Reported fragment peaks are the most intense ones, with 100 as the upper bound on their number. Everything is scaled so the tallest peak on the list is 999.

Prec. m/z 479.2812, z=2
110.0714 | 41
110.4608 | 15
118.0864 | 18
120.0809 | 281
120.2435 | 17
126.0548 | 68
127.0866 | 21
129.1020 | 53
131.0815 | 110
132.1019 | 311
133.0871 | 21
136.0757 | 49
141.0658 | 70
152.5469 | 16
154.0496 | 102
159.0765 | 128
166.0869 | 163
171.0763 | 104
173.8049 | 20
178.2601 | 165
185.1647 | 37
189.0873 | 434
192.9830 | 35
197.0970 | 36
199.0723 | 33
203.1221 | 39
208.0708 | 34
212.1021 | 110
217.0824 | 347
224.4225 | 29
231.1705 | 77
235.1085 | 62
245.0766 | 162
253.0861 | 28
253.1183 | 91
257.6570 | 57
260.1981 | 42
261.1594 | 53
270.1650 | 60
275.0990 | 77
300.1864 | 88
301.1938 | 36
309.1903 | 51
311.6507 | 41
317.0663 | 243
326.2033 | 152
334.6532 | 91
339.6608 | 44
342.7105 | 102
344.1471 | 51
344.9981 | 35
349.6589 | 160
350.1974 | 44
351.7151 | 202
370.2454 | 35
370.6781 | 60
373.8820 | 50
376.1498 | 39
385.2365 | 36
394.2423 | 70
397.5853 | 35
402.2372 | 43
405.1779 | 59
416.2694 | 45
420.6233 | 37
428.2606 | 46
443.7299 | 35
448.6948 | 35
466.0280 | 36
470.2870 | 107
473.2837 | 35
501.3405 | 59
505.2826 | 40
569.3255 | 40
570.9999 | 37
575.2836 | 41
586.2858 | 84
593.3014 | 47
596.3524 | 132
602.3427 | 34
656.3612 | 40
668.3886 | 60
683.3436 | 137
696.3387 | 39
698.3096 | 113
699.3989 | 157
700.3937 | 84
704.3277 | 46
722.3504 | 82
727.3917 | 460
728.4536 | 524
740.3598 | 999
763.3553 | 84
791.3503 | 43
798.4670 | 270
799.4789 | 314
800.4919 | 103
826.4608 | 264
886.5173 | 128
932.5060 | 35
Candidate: ASAPRLMVL (confident, 99%)
Molecular formula: C42H76N12O11S
Theoretical neutral mass: 956.5477 Da
Precursor error: +0.1 ppm
Backbone bonds with an ion: 6 of 8
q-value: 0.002
Protein: Cold shock domain-containing protein E1 (CSDE1, O75534)
Protein positions: 765-773
Taxon: Homo sapiens
Precursor neutral mass: 956.548 Da
Annotation: 131.08 a2; 132.10 y1; 141.07 b2-H2O; 159.08 b2; 212.10 b3-H2O; 231.17 y2; 596.35 b6; 699.40 a7; 727.39 b7; 728.45 y6; 798.47 a8; 799.48 y7; 826.46 b8; 886.52 y8

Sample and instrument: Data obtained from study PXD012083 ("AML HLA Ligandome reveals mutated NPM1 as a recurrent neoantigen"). The sample under study is from Homo sapiens. Cell lysis, HLA class I capture with W6/32 or HLA-DR capture with L243 on Protein A Sepharose, acetic acid elution, MWCO filtration, C18 StageTip desalting; nanoLC-MS/MS on in-house C18 columns, Orbitrap Elite (patients) or Fusion Lumos (cell lines). Recorded for this sample: clinical group: acute myeloid leukemia; extract: HLA-bound peptides (immunoprecipitation). Measurement was carried out with no protease digestion. Which fragmentation method? HCD.